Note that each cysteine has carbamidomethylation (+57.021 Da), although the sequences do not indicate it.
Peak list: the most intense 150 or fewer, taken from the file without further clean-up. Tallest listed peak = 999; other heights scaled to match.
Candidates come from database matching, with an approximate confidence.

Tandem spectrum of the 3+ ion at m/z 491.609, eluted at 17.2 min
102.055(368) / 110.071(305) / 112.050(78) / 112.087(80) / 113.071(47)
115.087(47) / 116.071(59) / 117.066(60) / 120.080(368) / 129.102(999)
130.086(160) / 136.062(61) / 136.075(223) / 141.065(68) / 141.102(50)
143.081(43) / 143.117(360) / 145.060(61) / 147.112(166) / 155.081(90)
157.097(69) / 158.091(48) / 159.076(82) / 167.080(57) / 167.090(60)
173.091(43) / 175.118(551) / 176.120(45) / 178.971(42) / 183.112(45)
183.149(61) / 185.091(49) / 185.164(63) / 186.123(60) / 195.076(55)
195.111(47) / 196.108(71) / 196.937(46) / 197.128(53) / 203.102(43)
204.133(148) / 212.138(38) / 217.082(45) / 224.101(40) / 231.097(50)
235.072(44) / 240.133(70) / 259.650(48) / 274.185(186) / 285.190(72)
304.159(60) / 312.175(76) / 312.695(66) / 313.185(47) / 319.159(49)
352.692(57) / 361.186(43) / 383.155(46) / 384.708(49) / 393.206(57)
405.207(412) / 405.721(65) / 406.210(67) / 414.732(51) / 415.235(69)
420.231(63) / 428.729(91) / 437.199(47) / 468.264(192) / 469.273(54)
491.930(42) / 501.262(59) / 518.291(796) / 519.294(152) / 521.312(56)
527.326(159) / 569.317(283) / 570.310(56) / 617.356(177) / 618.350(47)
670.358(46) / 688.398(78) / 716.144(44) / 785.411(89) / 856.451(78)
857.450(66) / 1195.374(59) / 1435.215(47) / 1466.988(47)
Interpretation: LRKEEEAVLTER (almost certain, 99%)
Molecular formula: C62H109N19O22; Calculated mass: 1471.7995 Da; Matched intensity: 35%; Bonds covered: 7 of 11; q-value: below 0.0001; Protein match: Pre-mRNA polyadenylation factor Fip1 domain-containing protein (PHATRDRAFT_47463, B7G3G5); Precursor neutral mass: 1471.805 Da; Stretches of unproven order: L1-E4
Annotation:
y4 518.291
y1 175.118
y3 405.207
Imm-E 102.055
y5 617.356
b4 527.326
y4 isotope 519.294
b7++ 428.729
b6 785.411
Imm-R-NH3 112.087
y6 688.398
b7 856.451
y3 isotope 406.210
b7 isotope 857.450
y2 304.159
y4-NH3 501.262
b6++ 393.206
y1-NH3 158.091
y4++ 259.650
y1 isotope 176.120

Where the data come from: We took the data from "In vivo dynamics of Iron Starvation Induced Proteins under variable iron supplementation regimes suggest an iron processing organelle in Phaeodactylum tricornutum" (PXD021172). The material is from Phaeodactylum tricornutum. Cleavage enzyme: trypsin. Source instrument: Q Exactive Plus.